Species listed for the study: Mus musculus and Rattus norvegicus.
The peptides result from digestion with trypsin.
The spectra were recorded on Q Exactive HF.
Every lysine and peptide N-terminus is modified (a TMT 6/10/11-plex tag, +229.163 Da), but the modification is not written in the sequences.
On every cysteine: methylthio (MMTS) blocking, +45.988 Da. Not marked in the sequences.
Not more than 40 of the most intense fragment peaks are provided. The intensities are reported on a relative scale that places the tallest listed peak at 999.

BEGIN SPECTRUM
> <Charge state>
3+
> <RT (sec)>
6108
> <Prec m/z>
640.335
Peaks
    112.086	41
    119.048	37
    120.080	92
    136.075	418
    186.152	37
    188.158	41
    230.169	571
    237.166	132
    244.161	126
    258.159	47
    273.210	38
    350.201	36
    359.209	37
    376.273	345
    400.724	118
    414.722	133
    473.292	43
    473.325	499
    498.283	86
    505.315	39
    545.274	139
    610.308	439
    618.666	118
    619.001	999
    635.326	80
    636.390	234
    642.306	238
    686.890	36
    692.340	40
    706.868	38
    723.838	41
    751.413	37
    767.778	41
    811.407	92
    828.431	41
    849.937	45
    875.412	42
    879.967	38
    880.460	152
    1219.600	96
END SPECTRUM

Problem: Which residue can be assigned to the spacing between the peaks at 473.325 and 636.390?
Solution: The spacing of 163.065 matches tyrosine (Y), whose residue mass is 163.063.

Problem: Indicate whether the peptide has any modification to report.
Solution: Yes (oxidation on M3).

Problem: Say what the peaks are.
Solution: 376.27 (y1 +K), 473.33 (y2 +P), 237.17 (y2²⁺), 636.39 (y3 +Y), 751.41 (y4 +D), 359.21 (b1 +E), 258.16 (b2²⁺ +R), 642.31 (b8²⁺), 723.84 (b9²⁺ +Y), 498.28 (b2-NH3), 828.43 (b5-CH4SO), 875.41 (b5-NH3), 1219.60 (b8-CH4SO), 619.00 (p-CH4SO³⁺), 112.09 (imm. R-NH3), 136.08 (imm. Y), 230.17 (cleaved tag)

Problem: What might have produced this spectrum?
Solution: ERM[Oxidation]TELYDYPK [99%]